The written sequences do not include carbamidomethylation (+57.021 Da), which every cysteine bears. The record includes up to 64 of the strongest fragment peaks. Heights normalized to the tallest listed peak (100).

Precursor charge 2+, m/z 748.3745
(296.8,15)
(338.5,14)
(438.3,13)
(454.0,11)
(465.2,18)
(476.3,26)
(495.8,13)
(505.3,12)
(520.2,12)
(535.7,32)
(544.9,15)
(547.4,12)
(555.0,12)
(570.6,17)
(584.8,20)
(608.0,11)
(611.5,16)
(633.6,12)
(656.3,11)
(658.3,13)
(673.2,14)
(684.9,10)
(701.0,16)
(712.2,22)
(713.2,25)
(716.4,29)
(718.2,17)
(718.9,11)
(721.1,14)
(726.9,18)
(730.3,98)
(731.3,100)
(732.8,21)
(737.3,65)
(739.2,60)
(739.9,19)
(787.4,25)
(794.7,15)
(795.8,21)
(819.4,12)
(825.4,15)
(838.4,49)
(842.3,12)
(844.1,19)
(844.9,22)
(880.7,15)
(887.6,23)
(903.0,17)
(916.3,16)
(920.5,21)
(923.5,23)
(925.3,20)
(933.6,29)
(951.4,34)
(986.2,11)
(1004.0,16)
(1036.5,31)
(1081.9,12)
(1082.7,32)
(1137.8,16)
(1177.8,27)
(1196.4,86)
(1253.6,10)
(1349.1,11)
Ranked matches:
- WLGGMLTNM[+15.9949]STIR, probability 99%
PTMs: oxidation on M9; Formula: C64H106N18O19S2; Cleavages seen: 6 of 12; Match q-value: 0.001
Ions assigned: 476.3 y4, 658.3 b6, 737.3 y6, 739.2 precursor-H2O^2, 838.4 y7, 951.4 y8, 1082.7 y9, 1196.4 y11

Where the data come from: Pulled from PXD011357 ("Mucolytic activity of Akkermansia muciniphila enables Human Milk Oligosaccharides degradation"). The material is from Akkermansia muciniphila ATCC BAA-835. Recorded for this sample: strain: Muc T (ATCC BAA-835); material: cells; genotype: wild type; medium: basal medium with 0.5% purified mucin; time: 15 h. Proteolysis was carried out with trypsin. The mass spectrometer used was LTQ Orbitrap, with CID as the fragmentation method. The fragment scans are low resolution (about ±0.5 m/z).